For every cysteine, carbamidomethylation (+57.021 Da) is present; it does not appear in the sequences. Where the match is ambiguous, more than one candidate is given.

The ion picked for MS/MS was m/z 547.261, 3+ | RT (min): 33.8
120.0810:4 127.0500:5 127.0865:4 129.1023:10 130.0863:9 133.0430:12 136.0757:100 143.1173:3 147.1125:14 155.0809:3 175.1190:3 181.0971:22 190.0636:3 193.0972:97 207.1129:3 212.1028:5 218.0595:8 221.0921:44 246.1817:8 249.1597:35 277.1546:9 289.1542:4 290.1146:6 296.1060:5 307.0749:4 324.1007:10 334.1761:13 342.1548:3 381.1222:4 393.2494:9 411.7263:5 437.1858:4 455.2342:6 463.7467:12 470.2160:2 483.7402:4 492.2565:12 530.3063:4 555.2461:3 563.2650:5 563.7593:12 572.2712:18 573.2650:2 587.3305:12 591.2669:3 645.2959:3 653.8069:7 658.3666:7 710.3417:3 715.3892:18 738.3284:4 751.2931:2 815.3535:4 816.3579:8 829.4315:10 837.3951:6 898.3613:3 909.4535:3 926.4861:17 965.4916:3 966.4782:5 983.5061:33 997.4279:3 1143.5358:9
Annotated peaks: [(147.1125, "y1"), (246.1817, "y2"), (393.2494, "y3"), (530.3063, "y4"), (587.3305, "y5"), (658.3666, "y6"), (715.3892, "y7"), (829.4315, "y8"), (926.4861, "y9"), (463.7467, "y9^2"), (983.5061, "y10"), (492.2565, "y10^2"), (1143.5358, "y11"), (572.2712, "y11^2"), (653.8069, "y12^2"), (710.3417, "y13^2"), (221.0921, "b2"), (334.1761, "b3"), (129.1023, "y1-H2O"), (130.0863, "y1-NH3"), (909.4535, "y9-NH3"), (455.2342, "y9-NH3^2"), (966.4782, "y10-NH3"), (483.7402, "y10-NH3^2"), (563.7593, "y11-NH3^2"), (645.2959, "y12-NH3^2"), (738.3284, "b14-H2O^2"), (193.0972, "a2"), (127.0865, "int GP-CO"), (155.0809, "int GP"), (190.0636, "int CG-CO"), (212.1028, "int PN"), (218.0595, "int CG"), (249.1597, "int YL-CO"), (277.1546, "int YL"), (296.1060, "int YC-CO"), (324.1007, "int YC"), (342.1548, "int GHF"), (381.1222, "int YCG"), (437.1858, "int LYC"), (120.0810, "imm. F"), (133.0430, "imm. C(cam)"), (136.0757, "imm. Y")]
Best candidate: GYLYCGPNGAGHFVK - 0.99
Cleavages seen: 13 of 14
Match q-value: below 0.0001
Protein: 6-phosphogluconate dehydrogenase (gnd, Q0RQF3)
Position in protein: 174-188
Stretches of unproven order: G1-Y2

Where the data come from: Sampled organism(s): Frankia alni ACN14a. Proteins briefly run into SDS-PAGE, excised as a single band, trypsin-digested; peptides analysed by nanoLC-MS/MS on a Q Exactive HF. Sample details: strain: ACN14a. Proteins were digested with trypsin.